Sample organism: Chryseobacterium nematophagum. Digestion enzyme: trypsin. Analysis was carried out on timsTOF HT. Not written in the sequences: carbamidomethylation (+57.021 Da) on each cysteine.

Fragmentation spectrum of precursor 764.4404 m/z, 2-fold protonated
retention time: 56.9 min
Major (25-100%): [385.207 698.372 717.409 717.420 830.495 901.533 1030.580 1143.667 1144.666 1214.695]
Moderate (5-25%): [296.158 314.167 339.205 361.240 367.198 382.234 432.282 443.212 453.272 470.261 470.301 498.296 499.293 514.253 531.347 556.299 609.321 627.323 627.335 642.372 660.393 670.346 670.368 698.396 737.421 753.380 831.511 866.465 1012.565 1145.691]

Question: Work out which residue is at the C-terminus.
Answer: Lysine, symbol K.

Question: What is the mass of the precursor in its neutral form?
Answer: Multiplying (m/z − 1.00728) by 2 gives a neutral mass of 1526.866 Da.

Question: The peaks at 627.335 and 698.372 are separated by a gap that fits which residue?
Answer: The two peaks differ by 71.037; this matches alanine (A), residue mass 71.037.

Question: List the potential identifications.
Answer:
* EALALEALGEVATIK [99%]

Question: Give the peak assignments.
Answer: 1030.580 is y(10), 717.409 is y(7), 901.533 is y(9), 830.495 is y(8), 1214.695 is y(12), 1144.666 is y(11) iso1, 1143.667 is y(11), 385.207 is b(4), 698.372 is b(7), 314.167 is b(3), 660.393 is y(6), 432.282 is y(4), 367.198 is b(4)-H2O, 498.296 is b(5), 296.158 is b(3)-H2O, 531.347 is y(5), 627.335 is b(6), 609.321 is b(6)-H2O, 1012.565 is y(10)-H2O, 361.240 is y(3), 642.372 is y(6)-H2O